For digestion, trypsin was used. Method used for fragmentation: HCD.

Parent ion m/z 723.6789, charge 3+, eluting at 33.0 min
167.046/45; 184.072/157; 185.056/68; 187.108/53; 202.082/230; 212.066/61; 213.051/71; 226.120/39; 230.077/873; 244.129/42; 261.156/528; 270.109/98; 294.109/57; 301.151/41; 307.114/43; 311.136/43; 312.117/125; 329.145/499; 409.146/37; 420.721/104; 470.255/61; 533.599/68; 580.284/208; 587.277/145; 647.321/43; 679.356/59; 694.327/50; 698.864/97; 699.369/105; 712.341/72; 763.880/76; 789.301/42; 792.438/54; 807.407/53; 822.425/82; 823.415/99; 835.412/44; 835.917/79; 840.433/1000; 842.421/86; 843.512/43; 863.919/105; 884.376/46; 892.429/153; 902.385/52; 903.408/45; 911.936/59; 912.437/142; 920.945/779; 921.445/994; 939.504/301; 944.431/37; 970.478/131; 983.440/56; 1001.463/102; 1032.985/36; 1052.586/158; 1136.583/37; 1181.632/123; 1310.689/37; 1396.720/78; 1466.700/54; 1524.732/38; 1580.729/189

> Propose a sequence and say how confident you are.
NDVGGGGSESQELVPRPGGN[Deamidated]NK
Certainty: almost certain

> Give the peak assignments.
y2	261.156
y6	587.277
y8	840.433
y8++	420.721
y9	939.504
y9++	470.255
y10	1052.586
y11	1181.632
y13	1396.720
y13++	698.864
y16++	835.412
y17++	863.919
y18++	892.429
y19++	920.945
y20++	970.478
y20+++	647.321
b2	230.077
b3	329.145
y2-NH3	244.129
y19-H2O++	911.936
y19-NH3++	912.437
b2-H2O	212.066
b2-NH3	213.051
b3-H2O	311.136
b3-NH3	312.117
a2	202.082
a3	301.151
int PRPGGN[Deamidated]	580.284
y13++ isotope	699.369
y16++ isotope	835.917
y19++ isotope	921.445